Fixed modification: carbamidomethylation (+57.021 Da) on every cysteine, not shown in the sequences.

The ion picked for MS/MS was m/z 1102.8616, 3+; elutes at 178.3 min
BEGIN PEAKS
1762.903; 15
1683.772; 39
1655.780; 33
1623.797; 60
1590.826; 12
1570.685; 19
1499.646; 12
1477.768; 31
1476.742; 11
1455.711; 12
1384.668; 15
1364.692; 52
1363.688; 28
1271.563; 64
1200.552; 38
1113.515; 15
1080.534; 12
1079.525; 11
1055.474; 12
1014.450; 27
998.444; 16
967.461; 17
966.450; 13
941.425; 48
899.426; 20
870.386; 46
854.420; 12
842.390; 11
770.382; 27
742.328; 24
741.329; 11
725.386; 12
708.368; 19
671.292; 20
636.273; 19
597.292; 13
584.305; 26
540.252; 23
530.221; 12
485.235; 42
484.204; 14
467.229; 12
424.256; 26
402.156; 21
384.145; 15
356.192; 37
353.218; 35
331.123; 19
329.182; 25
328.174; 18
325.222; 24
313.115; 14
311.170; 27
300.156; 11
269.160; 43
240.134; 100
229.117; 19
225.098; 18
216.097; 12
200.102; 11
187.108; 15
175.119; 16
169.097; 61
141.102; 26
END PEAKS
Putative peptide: GGGRPDMAQAGGTDVEALPAALASVDEWVESHL (prob. 99%)
Monoisotopic mass: 3305.5623 Da | Precursor error: +0.2 ppm | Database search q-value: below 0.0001 | Protein: Alanine--tRNA ligase (alaS, B4EUV7) | Residues: 843-875 | Organism: Proteus mirabilis | Observed mass: 3305.563 Da
Annotated peaks:
BEGIN PEAKS
1762.903; 15 <?>
1683.772; 39 <b18>
1655.780; 33 <a18>
1623.797; 60 <y15>
1590.826; 12 <?>
1570.685; 19 <b17>
1499.646; 12 <b16>
1477.768; 31 <?>
1476.742; 11 <?>
1455.711; 12 <y13>
1384.668; 15 <y12>
1364.692; 52 <?>
1363.688; 28 <?>
1271.563; 64 <?>
1200.552; 38 <y10>
1113.515; 15 <y9>
1080.534; 12 <?>
1079.525; 11 <?>
1055.474; 12 <b12>
1014.450; 27 <y8>
998.444; 16 <b11>
967.461; 17 <?>
966.450; 13 <?>
941.425; 48 <b10>
899.426; 20 <y7>
870.386; 46 <b9>
854.420; 12 <?>
842.390; 11 <b18(2+)>
770.382; 27 <y6>
742.328; 24 <b8>
741.329; 11 <b16-H2O(2+)>
725.386; 12 <?>
708.368; 19 <?>
671.292; 20 <b7>
636.273; 19 <b14(2+)>
597.292; 13 <?>
584.305; 26 <y5>
540.252; 23 <b6>
530.221; 12 <int. VDEW>
485.235; 42 <y4>
484.204; 14 <?>
467.229; 12 <y4-H2O>
424.256; 26 <int. PAALA>
402.156; 21 <?>
384.145; 15 <?>
356.192; 37 <y3>
353.218; 35 <int. ALPA>
331.123; 19 <int. GGTD>
329.182; 25 <?>
328.174; 18 <b4>
325.222; 24 <?>
313.115; 14 <?>
311.170; 27 <?>
300.156; 11 <int. VEA>
269.160; 43 <y2>
240.134; 100 <int. PAA>
229.117; 19 <int. VE>
225.098; 18 <int. SH>
216.097; 12 <int. GGT>
200.102; 11 <int. AQ>
187.108; 15 <int. SV>
175.119; 16 <?>
169.097; 61 <int. PA>
141.102; 26 <int. PA-CO>
END PEAKS
Likely co-fragmented peptide: ITNLGDIIGNLIEEGAYIER, 2+, precursor 1102.08. Ions: y1 175.119, b3 329.182, y6 708.368, y8 966.450, y12 1363.688

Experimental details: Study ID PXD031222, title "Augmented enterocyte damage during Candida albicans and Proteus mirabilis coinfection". The study covers Candida albicans and Proteus mirabilis HI4320. Recorded for this sample: strain: HI4320; medium: KBM cell culture medium; treatment: none (unconditioned medium); time: 5 h. The proteins were cleaved with trypsin. Spectra were acquired on Q Exactive HF.